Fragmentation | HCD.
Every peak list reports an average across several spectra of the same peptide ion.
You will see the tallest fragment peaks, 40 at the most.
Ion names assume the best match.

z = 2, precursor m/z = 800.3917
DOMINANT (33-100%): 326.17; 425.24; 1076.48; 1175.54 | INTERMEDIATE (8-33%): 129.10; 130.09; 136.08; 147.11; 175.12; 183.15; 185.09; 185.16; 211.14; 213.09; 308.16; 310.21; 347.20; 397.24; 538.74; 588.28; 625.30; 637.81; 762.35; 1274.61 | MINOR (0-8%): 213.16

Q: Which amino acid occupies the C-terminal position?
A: Arginine, i.e. R.

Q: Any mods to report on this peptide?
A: No modification to report.

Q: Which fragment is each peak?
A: 175.12 is y1, 347.20 is y3, 625.30 is y5, 762.35 is y6, 1076.48 is y9, 538.74 is y9^2, 1175.54 is y10, 588.28 is y10^2, 1274.61 is y11, 637.81 is y11^2, 213.09 is b2, 326.17 is b3, 425.24 is b4, 308.16 is b3-H2O, 185.09 is a2, 397.24 is a4, 183.15 is PL-CO internal, 185.16 is LV-CO internal, 211.14 is PL internal, 213.16 is LV internal, 310.21 is PLV internal, 136.08 is Imm-Y

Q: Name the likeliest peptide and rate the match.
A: DPLVVGQEHYDTAR - 99%

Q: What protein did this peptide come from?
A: ATP synthase subunit beta (atpD, P0ABB4), residues 346 to 359.

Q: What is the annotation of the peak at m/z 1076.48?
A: m/z: 1076.48 | Ion: y9 | Description: the last 9 residues (GQEHYDTAR), charge 1+

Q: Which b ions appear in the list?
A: b2, b3 and b4.

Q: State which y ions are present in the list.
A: y1, y3, y5, y6, y9, y10 and y11.